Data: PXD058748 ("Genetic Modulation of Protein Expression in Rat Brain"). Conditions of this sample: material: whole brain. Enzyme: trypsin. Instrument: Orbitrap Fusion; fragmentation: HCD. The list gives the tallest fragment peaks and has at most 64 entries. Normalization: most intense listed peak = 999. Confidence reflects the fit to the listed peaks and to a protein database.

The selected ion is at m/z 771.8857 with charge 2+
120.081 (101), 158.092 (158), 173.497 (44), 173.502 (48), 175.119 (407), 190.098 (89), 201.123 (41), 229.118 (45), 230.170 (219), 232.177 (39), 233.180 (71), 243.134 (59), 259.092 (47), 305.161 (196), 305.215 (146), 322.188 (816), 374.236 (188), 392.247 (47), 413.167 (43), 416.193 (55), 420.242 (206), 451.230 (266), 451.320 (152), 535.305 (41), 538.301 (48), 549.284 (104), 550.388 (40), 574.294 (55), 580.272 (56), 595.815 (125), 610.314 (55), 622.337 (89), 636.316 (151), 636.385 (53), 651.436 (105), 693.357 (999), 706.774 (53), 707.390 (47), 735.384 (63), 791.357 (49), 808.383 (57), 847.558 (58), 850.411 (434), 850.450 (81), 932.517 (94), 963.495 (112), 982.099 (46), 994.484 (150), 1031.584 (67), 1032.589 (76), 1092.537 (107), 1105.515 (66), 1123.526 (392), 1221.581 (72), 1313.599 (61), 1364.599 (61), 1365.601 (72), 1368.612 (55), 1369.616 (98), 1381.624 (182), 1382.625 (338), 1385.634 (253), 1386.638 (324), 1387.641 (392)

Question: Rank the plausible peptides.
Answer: {"(+304.21)-DESVDLEEFR": 0.99}

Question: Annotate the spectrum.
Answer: y5 693.357, y2 322.188, b5 850.411, y1 175.119, y9 1123.526, y3 451.230, b1 420.242, y2-NH3 305.161, y1-NH3 158.092, b3 636.316, y8 994.484, cleaved tag 305.215, b6 963.495, b7 1092.537, b2 549.284, Imm-F 120.081, b8 1221.581, y9-H2O 1105.515, b4 735.384, int LE 243.134, y6 808.383, y4 580.272, y6-NH3 791.357, a1 392.247, int EE 259.092, a4 707.390, int DL 229.118, int DL-CO 201.123

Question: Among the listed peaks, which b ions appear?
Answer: b1, b2, b3, b4, b5, b6, b7 and b8.